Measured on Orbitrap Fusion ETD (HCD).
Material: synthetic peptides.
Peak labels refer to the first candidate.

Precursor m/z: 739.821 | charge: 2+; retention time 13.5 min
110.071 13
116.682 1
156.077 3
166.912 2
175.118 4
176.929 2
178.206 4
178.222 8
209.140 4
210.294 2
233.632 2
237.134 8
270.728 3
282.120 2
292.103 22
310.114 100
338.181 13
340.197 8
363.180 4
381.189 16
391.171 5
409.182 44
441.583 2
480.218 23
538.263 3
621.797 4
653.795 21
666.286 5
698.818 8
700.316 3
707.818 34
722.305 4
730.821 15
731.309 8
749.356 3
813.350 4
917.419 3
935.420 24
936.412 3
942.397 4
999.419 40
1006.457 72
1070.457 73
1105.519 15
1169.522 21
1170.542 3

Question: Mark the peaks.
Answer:
immonium H: 110.071
y1: 175.118
int. HV-28: 209.140
int. HV: 237.134
a3: 282.120
b3-18: 292.103
b3: 310.114
y2: 338.181
a4: 381.189
b4-18: 391.171
b4: 409.182
b5: 480.218
y4: 538.263
y11-64^2: 621.797
y11^2: 653.795
b7: 666.286
parent-64^2: 707.818
parent-18^2: 730.821
parent-17^2: 731.309
y6-64: 749.356
y6: 813.350
y8-64: 935.420
y8-64+i: 936.412
y7: 942.397
y8: 999.419
y9-64: 1006.457
y9: 1070.457
y10-64: 1105.519
y10: 1169.522
y10+i: 1170.542

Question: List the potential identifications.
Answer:
* GDHVAGEQM(+15.99)AEYR	almost certain

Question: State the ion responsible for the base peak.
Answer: It is b3 at m/z 310.114: the first 3 residues (GDH), charge 1+.

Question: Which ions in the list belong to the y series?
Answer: y1, y2, y4, y6, y7, y8, y9, y10 and y11.

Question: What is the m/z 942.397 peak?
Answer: mz=942.397; ion=y7; description=the last 7 residues (EQMAEYR), charge 1+